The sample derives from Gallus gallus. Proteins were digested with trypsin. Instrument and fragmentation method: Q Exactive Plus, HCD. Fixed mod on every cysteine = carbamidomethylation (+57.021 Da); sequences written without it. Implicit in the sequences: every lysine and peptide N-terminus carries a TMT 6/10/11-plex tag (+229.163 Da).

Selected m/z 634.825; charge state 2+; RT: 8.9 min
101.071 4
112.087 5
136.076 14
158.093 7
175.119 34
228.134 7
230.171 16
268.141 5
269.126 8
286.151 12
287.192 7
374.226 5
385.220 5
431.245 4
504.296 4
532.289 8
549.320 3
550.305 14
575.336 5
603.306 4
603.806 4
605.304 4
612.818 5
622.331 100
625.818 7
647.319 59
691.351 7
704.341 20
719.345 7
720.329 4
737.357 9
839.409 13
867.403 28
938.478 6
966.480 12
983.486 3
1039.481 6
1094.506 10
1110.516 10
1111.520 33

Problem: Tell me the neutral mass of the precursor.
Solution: Evaluating 2 × (m/z − 1.00728) gives 1267.635 Da.

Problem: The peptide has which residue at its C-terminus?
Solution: Arginine, written R.

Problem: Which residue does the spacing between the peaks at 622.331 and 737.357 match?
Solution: That is a gap of 115.026, so it matches asparagine (N) with deamidation (residue mass 115.027).

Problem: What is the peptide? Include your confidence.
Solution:
1. GSGTN[Deamidated]GYVQR | high, 99%

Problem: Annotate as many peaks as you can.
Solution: y1+ (175.119), y5+ (622.331), y6+ (737.357), b1+ (287.192), b2+ (374.226), b3+ (431.245), b4+ (532.289), b5+ (647.319), b6+ (704.341), b7+ (867.403), b8+ (966.480), y1-NH3+ (158.093), y2-NH3+ (286.151), y3-NH3+ (385.220), y5-NH3+ (605.304), y6-NH3+ (720.329), a4+ (504.296), a7+ (839.409), a8+ (938.478), precursor-H2O++ (625.818), VQ internal (228.134), imm(Q) (101.071), imm(R-NH3) (112.087), imm(Y) (136.076), cleaved tag (230.171)

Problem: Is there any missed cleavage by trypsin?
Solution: No, none.

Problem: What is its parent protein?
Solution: CWF21 domain-containing protein (A0A8V0X3G7), residues 98 to 107; number of other genes with the same peptide: 1.